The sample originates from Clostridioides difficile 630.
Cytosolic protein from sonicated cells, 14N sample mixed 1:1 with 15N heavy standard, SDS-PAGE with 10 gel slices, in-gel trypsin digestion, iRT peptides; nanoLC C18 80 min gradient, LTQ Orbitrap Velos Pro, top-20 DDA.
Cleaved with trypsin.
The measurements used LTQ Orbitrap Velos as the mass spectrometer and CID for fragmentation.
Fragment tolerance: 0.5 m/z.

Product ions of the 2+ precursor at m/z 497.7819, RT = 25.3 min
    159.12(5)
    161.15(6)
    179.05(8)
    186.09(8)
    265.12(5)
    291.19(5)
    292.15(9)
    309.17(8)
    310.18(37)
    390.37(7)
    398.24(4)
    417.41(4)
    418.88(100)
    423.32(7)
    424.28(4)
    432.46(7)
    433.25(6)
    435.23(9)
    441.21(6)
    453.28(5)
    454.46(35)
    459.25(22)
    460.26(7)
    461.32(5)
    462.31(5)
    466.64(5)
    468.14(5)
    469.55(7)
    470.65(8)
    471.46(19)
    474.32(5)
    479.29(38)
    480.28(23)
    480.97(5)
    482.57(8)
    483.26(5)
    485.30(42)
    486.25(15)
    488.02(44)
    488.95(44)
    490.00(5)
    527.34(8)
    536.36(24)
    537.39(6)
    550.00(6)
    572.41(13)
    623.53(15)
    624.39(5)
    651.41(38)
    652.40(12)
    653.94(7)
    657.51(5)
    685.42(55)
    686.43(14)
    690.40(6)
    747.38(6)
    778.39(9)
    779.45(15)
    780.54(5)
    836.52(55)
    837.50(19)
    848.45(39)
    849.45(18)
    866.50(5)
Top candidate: SAGKDIIYK - 99%
Chemical formula: C45H75N11O14
Calculated monoisotopic mass: 993.5495 Da
Explained intensity: 56%
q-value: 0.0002
Protein match: Transglutaminase-like domain-containing protein (CD630_30430, Q184N0)
Residues: 169-177
Precursor neutral mass: 993.549 Da
Interpreted peaks:
    159.12(5) "b2"
    161.15(6) "?"
    179.05(8) "?"
    186.09(8) "?"
    265.12(5) "?"
    291.19(5) "?"
    292.15(9) "y2-H2O"
    309.17(8) "?"
    310.18(37) "y2"
    390.37(7) "y6²⁺"
    398.24(4) "?"
    417.41(4) "?"
    418.88(100) "y7²⁺"
    423.32(7) "y3"
    424.28(4) "?"
    432.46(7) "?"
    433.25(6) "?"
    435.23(9) "?"
    441.21(6) "b5-H2O"
    453.28(5) "?"
    454.46(35) "y8²⁺"
    459.25(22) "b5"
    460.26(7) "b5 13C"
    461.32(5) "?"
    462.31(5) "?"
    466.64(5) "?"
    468.14(5) "?"
    469.55(7) "?"
    470.65(8) "?"
    471.46(19) "?"
    474.32(5) "?"
    479.29(38) "?"
    480.28(23) "?"
    480.97(5) "?"
    482.57(8) "?"
    483.26(5) "?"
    485.30(42) "?"
    486.25(15) "?"
    488.02(44) "?"
    488.95(44) "?"
    490.00(5) "?"
    527.34(8) "?"
    536.36(24) "y4"
    537.39(6) "y4 13C"
    550.00(6) "?"
    572.41(13) "b6"
    623.53(15) "?"
    624.39(5) "?"
    651.41(38) "y5"
    652.40(12) "y5 13C"
    653.94(7) "?"
    657.51(5) "?"
    685.42(55) "b7"
    686.43(14) "b7 13C"
    690.40(6) "?"
    747.38(6) "?"
    778.39(9) "?"
    779.45(15) "y6"
    780.54(5) "y6 13C"
    836.52(55) "y7"
    837.50(19) "y7 13C"
    848.45(39) "b8"
    849.45(18) "b8 13C"
    866.50(5) "?"